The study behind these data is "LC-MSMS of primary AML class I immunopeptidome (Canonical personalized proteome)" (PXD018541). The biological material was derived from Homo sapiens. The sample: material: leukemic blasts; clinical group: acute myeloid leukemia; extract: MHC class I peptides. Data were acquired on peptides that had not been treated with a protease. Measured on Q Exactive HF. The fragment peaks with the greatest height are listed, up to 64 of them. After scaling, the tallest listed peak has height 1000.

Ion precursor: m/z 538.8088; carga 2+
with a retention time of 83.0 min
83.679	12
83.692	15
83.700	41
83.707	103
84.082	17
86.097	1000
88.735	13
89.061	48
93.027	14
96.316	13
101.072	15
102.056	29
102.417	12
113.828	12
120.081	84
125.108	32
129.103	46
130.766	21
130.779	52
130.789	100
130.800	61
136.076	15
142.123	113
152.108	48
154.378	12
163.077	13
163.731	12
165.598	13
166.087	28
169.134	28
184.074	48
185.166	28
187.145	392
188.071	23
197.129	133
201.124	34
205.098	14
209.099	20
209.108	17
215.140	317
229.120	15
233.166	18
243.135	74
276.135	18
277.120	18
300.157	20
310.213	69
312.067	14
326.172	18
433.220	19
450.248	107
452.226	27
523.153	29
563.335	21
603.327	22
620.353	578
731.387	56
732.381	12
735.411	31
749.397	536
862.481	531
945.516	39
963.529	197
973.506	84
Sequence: LTLEGIRQF 0.99
Modified residues: none
Elemental formula: C49H81N13O14
Theoretical neutral mass: 1075.6026 Da
Matched intensity: 77%
Bond coverage: 7 of 8
From protein: Eukaryotic initiation factor 4A-I (EIF4A1, P60842)
Protein's organism: Homo sapiens
Assignments: 86.097 imm(L/I) | 101.072 imm(Q) | 102.056 imm(E) | 120.081 imm(F) | 166.087 y1 | 187.145 a2 | 197.129 b2-H2O | 215.140 b2 | 243.135 int. LE | 276.135 y2-H2O | 277.120 y2-NH3 | 300.157 int. LEG | 310.213 b3-H2O | 433.220 y3-NH3 | 450.248 y3 | 563.335 y4 | 603.327 y5-NH3 | 620.353 y5 | 731.387 y6-H2O | 749.397 y6 | 862.481 y7 | 945.516 y8-H2O | 963.529 y8